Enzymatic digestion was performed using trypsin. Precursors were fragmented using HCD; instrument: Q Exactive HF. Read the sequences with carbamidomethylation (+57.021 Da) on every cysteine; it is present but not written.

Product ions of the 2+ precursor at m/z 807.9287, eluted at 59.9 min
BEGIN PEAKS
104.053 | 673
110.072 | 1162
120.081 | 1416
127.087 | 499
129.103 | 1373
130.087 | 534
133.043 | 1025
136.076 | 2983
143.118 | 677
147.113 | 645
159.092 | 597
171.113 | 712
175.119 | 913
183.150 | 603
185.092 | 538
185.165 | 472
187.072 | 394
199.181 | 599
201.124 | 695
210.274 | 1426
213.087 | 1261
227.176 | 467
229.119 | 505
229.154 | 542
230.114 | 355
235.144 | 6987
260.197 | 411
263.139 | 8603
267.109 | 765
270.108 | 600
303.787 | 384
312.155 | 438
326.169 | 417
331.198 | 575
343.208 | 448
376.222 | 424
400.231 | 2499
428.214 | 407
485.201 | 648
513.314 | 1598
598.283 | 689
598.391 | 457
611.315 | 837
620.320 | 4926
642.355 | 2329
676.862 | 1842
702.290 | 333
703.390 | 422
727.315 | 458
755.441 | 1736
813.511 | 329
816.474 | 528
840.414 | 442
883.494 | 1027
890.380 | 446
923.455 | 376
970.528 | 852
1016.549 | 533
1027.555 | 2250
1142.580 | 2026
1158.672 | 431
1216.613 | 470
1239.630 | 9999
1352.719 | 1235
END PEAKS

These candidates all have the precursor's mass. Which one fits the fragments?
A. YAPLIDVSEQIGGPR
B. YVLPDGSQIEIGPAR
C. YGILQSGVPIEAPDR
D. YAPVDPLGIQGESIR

B = YVLPDGSQIEIGPAR.

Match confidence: 0.99
Matched peaks: {"1239.630": "y12+", "263.139": "b2+", "235.144": "a2+", "620.320": "y12++", "136.076": "Y immonium", "400.231": "y4+", "642.355": "y6+", "1027.555": "y10+", "1142.580": "y11+", "676.862": "y13++", "755.441": "y7+", "513.314": "y5+", "213.087": "PD internal", "1352.719": "y13+", "883.494": "y8+", "175.119": "y1+", "970.528": "y9+", "611.315": "y12-H2O++", "171.113": "IG internal", "598.283": "PDGSQI internal", "143.118": "IG-CO internal", "485.201": "PDGSQ internal", "270.108": "PDG internal", "185.092": "PD-CO internal", "343.208": "y3+", "376.222": "b3+", "326.169": "LPD internal"}